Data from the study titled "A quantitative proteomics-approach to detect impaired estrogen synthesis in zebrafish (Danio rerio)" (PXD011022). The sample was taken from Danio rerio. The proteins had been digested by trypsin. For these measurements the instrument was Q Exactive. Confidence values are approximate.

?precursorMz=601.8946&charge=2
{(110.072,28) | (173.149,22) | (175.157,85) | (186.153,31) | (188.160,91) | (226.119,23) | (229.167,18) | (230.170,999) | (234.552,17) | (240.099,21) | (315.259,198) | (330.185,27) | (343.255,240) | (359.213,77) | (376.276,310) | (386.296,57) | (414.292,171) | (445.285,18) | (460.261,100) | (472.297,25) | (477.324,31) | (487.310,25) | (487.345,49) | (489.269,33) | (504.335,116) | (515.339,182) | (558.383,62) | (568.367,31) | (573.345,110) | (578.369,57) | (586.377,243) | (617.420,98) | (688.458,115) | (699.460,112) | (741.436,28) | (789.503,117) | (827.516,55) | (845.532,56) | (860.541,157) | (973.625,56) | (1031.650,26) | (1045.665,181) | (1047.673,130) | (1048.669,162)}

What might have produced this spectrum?
[TMT6plex]-LATALQK[TMT6plex] - 99%

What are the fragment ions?
230.17,whole tag
315.26,a1
343.26,b1
376.28,y1
386.30,a2
414.29,b2
487.31,y2-NH3
487.35,a3
504.34,y2
515.34,b3
558.38,a4
568.37,b4-H2O
586.38,b4
617.42,y3
688.46,y4
699.46,b5
789.50,y5
827.52,b6
860.54,y6

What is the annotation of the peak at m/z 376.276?
Ion y1 is the peak at m/z 376.276: the last residue (K), charge 1+.

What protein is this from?
Tropomyosin alpha-1 chain (tpma, P13104), residues 106 to 112 (shared; other genes: 4).

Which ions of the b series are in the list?
b1, b2, b3, b4, b5 and b6.